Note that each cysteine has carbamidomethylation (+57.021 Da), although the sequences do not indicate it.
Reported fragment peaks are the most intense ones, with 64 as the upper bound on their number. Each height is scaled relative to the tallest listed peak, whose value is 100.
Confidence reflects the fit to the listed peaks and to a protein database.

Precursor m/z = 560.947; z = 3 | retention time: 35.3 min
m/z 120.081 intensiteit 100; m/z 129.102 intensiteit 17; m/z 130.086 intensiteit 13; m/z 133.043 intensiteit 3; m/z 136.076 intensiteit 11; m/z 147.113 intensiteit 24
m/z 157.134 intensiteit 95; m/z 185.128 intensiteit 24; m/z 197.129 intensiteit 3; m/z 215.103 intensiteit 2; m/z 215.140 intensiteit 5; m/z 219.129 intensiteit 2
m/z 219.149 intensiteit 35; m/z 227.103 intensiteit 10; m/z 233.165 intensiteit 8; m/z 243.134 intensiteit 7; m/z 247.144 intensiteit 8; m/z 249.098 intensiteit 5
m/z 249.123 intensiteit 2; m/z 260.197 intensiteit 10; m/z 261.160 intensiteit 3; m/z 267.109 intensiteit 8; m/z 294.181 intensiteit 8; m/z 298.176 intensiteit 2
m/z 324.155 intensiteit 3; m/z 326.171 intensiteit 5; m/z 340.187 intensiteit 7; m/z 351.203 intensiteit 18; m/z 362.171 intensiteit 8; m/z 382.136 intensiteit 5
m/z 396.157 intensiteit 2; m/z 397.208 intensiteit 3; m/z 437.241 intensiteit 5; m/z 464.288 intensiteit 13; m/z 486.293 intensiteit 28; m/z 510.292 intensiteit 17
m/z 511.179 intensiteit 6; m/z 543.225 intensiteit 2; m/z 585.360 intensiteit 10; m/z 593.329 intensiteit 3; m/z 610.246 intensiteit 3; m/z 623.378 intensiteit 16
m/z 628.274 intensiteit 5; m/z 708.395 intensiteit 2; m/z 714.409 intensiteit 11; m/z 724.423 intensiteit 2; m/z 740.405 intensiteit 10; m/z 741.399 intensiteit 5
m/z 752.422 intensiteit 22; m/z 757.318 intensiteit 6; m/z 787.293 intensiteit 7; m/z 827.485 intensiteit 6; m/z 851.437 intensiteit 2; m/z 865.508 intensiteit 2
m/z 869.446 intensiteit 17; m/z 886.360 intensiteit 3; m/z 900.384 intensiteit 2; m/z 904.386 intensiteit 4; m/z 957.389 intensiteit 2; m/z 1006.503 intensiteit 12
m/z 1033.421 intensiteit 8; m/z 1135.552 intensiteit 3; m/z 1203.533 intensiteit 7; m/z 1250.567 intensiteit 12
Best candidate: ALFVDEHEFEIGFK
Estimated confidence: almost certain, 99%
Intensity explained: 68%
Measured neutral mass: 1679.819 Da
Marked peaks:
Imm-F	120.081
y1-H2O	129.102
y1-NH3	130.086
y1	147.113
a2	157.134
b2	185.128
int VD	215.103
int EI-CO	215.140
int FV-CO	219.149
int LF-CO	233.165
int EI	243.134
int FV	247.144
int EH-H2O	249.098
int LF	261.160
int EH	267.109
y2	294.181
y3	351.203
int FVD	362.171
int DEH	382.136
int EHE	396.157
y4	464.288
int DEHE	511.179
int EHEF	543.225
y5	593.329
y6	740.405
y6 isotope	741.399
y7-H2O	851.437
y7	869.446
y8	1006.503
y9	1135.552
y10	1250.567

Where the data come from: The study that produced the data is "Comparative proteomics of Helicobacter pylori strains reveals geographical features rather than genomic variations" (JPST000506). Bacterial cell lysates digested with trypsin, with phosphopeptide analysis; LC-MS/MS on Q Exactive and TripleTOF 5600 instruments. Sample details: organism: Helicobacter pylori. Proteolysis was carried out with trypsin.